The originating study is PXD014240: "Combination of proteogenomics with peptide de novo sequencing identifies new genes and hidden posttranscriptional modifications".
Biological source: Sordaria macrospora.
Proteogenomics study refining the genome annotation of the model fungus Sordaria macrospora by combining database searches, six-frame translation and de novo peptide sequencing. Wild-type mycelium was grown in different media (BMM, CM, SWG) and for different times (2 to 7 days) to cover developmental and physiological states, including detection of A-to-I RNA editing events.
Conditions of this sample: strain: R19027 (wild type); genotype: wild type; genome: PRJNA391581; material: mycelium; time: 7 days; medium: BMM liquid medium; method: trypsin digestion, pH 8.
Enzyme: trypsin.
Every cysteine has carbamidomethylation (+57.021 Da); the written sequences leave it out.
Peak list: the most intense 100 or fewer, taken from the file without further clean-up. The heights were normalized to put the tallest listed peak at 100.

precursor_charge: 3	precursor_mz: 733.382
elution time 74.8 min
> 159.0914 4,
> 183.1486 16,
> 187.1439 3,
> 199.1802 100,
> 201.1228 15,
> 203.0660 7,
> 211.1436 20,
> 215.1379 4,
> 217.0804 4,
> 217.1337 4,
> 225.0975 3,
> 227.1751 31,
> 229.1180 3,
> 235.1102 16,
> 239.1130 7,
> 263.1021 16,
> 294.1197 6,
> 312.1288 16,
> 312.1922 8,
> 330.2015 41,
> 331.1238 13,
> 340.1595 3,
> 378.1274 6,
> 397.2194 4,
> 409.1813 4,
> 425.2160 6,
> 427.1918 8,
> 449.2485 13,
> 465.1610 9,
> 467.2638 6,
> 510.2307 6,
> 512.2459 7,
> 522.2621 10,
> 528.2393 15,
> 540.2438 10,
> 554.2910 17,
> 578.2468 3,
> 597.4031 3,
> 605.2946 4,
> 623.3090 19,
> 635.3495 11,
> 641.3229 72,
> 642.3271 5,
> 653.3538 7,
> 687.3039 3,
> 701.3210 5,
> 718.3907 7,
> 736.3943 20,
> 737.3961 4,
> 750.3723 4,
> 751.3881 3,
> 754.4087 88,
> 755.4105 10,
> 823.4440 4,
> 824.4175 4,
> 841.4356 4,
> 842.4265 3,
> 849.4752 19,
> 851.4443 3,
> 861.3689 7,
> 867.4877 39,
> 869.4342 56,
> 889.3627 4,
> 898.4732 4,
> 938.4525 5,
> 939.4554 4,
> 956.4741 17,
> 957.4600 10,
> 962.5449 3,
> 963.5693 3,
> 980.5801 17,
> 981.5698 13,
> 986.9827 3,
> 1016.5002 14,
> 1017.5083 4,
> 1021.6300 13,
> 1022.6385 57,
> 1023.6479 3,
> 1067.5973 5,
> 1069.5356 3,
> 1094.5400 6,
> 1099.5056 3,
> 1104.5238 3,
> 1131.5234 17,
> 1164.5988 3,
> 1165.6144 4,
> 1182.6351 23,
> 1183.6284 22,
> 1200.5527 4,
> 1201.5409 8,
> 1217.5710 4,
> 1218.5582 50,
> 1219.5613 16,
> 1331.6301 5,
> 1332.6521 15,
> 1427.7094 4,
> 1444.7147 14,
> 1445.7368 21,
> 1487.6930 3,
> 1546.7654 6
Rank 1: LLSTTHTLLSDFDLSSHPLT
Confidence: 99%
PTMs: none
Theoretical neutral mass: 2197.1267 Da
Backbone bonds with an ion: 13 of 19
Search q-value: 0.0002
Protein: Phytanoyl-CoA dioxygenase (SMACR_04372, A0A8S8ZDE0)
Position in protein: 38-57
Neutral mass: 2197.124 Da
Specificity: one end was not made by the enzyme
Peaks accounted for: 330.2015 -> y(3); 467.2638 -> y(4); 554.2910 -> y(5); 641.3229 -> y(6); 869.4342 -> y(8); 1016.5002 -> y(9); 1131.5234 -> y(10); 1218.5582 -> y(11); 1331.6301 -> y(12); 227.1751 -> b(2); 653.3538 -> b(6); 754.4087 -> b(7); 867.4877 -> b(8); 980.5801 -> b(9); 1067.5973 -> b(10); 1182.6351 -> b(11); 1444.7147 -> b(13); 215.1379 -> y(2)-H2O; 312.1922 -> y(3)-H2O; 449.2485 -> y(4)-H2O; 623.3090 -> y(6)-H2O; 1200.5527 -> y(11)-H2O; 635.3495 -> b(6)-H2O; 736.3943 -> b(7)-H2O; 849.4752 -> b(8)-H2O; 962.5449 -> b(9)-H2O; 199.1802 -> a(2); 183.1486 -> internal-PL-CO; 201.1228 -> internal-LS; 203.0660 -> internal-SD; 211.1436 -> internal-PL; 225.0975 -> internal-SH; 229.1180 -> internal-DL; 239.1130 -> internal-TH; 263.1021 -> internal-DF; 294.1197 -> internal-SSH-H2O; 312.1288 -> internal-SSH; 340.1595 -> internal-TTH; 378.1274 -> internal-DFD; 409.1813 -> internal-SSHP; 425.2160 -> internal-LSSH; 427.1918 -> internal-STTH; 465.1610 -> internal-SDFD; 642.3271 -> y(6) M+1; 737.3961 -> b(7)-H2O M+1; 755.4105 -> b(7) M+1; 1017.5083 -> y(9) M+1; 1183.6284 -> b(11) M+1; 1219.5613 -> y(11) M+1